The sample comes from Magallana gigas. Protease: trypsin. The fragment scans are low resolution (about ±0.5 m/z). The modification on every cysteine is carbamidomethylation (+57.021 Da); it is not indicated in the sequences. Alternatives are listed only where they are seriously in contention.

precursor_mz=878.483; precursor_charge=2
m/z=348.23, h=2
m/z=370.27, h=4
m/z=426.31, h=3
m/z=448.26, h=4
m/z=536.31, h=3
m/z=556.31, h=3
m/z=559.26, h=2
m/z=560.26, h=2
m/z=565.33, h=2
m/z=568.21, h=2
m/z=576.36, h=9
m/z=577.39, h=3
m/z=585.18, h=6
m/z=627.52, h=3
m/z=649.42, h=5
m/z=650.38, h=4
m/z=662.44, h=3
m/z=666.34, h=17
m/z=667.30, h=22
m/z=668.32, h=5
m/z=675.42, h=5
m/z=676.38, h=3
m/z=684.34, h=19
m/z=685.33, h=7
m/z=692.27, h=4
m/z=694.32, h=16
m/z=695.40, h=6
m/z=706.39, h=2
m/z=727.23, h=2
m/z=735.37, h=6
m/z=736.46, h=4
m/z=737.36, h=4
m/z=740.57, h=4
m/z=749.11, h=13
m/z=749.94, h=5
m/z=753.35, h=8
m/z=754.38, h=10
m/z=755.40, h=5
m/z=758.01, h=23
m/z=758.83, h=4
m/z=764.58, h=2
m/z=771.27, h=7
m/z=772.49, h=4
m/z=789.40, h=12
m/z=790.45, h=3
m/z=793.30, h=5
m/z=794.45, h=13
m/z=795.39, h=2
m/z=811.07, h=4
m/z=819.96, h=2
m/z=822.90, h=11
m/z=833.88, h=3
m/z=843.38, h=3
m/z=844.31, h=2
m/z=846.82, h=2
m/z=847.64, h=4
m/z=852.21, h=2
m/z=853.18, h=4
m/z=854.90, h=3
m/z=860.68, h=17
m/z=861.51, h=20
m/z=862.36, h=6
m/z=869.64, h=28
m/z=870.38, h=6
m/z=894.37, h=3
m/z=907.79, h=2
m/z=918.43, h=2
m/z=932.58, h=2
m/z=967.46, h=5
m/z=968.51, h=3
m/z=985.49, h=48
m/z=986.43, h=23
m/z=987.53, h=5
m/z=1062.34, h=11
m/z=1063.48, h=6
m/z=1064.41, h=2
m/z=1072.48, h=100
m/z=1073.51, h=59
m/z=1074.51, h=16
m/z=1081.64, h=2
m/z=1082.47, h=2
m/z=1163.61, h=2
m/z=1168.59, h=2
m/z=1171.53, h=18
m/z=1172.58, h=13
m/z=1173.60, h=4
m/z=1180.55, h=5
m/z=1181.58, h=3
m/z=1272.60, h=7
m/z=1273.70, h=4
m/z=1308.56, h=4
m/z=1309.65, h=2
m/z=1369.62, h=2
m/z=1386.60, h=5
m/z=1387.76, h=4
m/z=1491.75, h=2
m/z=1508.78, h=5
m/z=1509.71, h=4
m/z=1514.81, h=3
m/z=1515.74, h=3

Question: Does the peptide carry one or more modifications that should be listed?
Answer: No reportable modification.

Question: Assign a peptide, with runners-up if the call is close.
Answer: LQQNTVSPVNVQTVTK - 99%

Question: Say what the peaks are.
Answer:
448.26  y4
576.36  y5
675.42  y6
789.40  y7
985.49  y9
1072.48  y10
1171.53  y11
1272.60  y12
1386.60  y13
694.32  y13++
1514.81  y14
758.01  y14++
370.27  b3
585.18  b5
684.34  b6
1081.64  b10
1180.55  b11
1308.56  b12
1508.78  b14
559.26  y5-NH3
1369.62  y13-NH3
749.11  y14-H2O++
568.21  b5-NH3
666.34  b6-H2O
667.30  b6-NH3
753.35  b7-H2O
754.38  b7-NH3
1163.61  b11-NH3
1491.75  b14-NH3
869.64  precursor-H2O++
577.39  y5 M+1
668.32  b6-NH3 M+1
685.33  b6 M+1
755.40  b7-NH3 M+1
790.45  y7 M+1
986.43  y9 M+1
1073.51  y10 M+1
1172.58  y11 M+1
1181.58  b11 M+1
1273.70  y12 M+1
1309.65  b12 M+1
1387.76  y13 M+1
1509.71  b14 M+1
1515.74  y14 M+1

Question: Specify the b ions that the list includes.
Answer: b3, b5, b6, b10, b11, b12 and b14.

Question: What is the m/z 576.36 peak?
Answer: mz=576.36; ion=y5; description=the last 5 residues (QTVTK), charge 1+